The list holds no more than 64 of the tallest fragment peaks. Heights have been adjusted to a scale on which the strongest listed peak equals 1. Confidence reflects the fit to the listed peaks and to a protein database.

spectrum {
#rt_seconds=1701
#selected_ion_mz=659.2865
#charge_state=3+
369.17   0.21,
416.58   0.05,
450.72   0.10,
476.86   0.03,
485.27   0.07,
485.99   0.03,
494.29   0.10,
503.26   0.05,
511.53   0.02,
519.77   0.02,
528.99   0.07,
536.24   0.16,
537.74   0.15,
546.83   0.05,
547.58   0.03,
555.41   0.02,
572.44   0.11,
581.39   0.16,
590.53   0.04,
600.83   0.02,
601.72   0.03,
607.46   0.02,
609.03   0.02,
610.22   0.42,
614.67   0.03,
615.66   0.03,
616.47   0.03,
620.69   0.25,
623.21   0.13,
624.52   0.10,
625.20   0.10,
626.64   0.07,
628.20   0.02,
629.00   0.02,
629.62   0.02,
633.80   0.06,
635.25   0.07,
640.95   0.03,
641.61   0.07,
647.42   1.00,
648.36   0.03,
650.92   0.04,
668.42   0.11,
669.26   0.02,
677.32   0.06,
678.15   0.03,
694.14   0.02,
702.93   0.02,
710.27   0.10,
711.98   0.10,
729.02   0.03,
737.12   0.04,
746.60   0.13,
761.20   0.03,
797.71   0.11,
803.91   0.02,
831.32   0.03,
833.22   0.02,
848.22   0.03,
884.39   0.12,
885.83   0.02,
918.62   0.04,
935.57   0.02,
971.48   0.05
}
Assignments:
- 369.17: y3
- 485.27: b3-H2O
- 494.29: b9-H2O++
- 536.24: y4
- 537.74: b10-H2O++
- 581.39: b11-H2O++
- 623.21: y5
- 647.42: b5
- 648.36: b5 isotope
- 668.42: b13-H2O++
- 710.27: y6
- 711.98: b14-H2O++
- 831.32: b7
- 884.39: y8
- 971.48: y9
Assignment: [TMT6plex]-ASDSGPSSSSSSSSS[Phospho]PPR (prob. 85%); else [TMT6plex]-ASDSGPSSSSSSSS[Phospho]SPPR (prob. 10%)
The fragments leave the site open.
Modifications: a TMT 6/10/11-plex tag on the N-terminus and phosphorylation on S15
Calculated monoisotopic mass: 1974.8371 Da
Precursor mass error: +0.3 ppm
Protein's organism: Mus musculus
Observed mass: 1974.838 Da
Order not fixed by the main ion series: A1-G5, P6-S7, P16-R18

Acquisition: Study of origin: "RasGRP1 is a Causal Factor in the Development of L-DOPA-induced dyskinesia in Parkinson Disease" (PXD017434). The biological source of the sample is Mus musculus. Recorded for this sample: material: striatum; treatment: L-DOPA; extract: phosphopeptide enrichment (Fe-NTA). The proteins had been digested by trypsin. Instrument: Orbitrap Fusion (fragmentation by CID). Expect fragment mass errors of up to 0.5 m/z.